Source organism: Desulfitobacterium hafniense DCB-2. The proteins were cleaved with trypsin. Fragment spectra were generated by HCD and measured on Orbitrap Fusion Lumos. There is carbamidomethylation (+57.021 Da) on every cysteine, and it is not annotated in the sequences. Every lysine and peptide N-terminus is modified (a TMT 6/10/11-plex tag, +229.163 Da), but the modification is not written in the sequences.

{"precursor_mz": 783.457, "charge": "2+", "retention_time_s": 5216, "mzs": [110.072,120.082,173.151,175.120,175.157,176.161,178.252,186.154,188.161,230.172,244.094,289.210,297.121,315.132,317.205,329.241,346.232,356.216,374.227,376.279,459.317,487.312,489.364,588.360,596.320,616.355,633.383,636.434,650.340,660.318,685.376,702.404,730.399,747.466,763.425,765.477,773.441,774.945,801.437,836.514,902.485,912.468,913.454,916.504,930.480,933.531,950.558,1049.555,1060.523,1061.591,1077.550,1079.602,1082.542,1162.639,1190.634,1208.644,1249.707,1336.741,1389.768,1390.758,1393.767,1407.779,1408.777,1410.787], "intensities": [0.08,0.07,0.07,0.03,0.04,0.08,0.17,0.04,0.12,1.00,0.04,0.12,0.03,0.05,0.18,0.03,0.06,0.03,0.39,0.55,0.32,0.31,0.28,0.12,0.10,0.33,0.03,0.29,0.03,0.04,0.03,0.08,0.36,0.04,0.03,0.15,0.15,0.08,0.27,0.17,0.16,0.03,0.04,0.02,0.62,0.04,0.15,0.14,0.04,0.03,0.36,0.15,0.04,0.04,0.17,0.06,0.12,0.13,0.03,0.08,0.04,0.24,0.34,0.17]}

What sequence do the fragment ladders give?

The precursor is at m/z 783.457, its charge is 2+, and its neutral mass is 1564.899 Da.

y ions, from the C-terminus, starting at water plus a proton (19.018):
y1 376.279: +357.261 = K(+229.16)
y2 489.364: +113.085 = L/I
y3 636.434: +147.070 = F
y4 765.477: +129.043 = E
y5 836.514: +71.037 = A
y6 950.558: +114.044 = N
y7 1079.602: +129.044 = E
y9 1249.707: +170.105 = a gap that could be A + V, or G + L/I
Whole peptide (MH+) minus the last y ion: 316.20 = S with the terminal +229.16

From the N-terminus, the b series, with one proton (1.007) as its origin:
b1 317.205: +316.198 = S with the terminal +229.16
b2 374.227: +57.022 = G
b3 487.312: +113.085 = L/I
b4 616.355: +129.043 = E
b5 730.399: +114.044 = N
b6 801.437: +71.038 = A
b7 930.480: +129.043 = E
b8 1077.550: +147.070 = F
b9 1190.634: +113.084 = L/I
Final b -> MH+ less water: 357.26 = K(+229.16)

Peptide: SGIENAEFLK | calculated mass: 1564.887 Da. The ladders do not distinguish L from I.

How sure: 99%
Ions assigned: Imm-F = 120.082 | tag ion = 230.172 | EN internal = 244.094 | a1 = 289.210 | ENA-18 internal = 297.121 | ENA internal = 315.132 | b1 = 317.205 | a2 = 346.232 | b2-18 = 356.216 | b2 = 374.227 | y1 = 376.279 | a3 = 459.317 | b3 = 487.312 | y2 = 489.364 | a4 = 588.360 | b4 = 616.355 | y3 = 636.434 | a5 = 702.404 | b5 = 730.399 | y4-18 = 747.466 | y4 = 765.477 | a6 = 773.441 | prec-17^2 = 774.945 | b6 = 801.437 | y5 = 836.514 | a7 = 902.485 | b7-18 = 912.468 | b7-17 = 913.454 | b7 = 930.480 | y6-17 = 933.531 | y6 = 950.558 | a8 = 1049.555 | b8-17 = 1060.523 | y7-18 = 1061.591 | b8 = 1077.550 | y7 = 1079.602 | a9 = 1162.639 | b9 = 1190.634 | y9 = 1249.707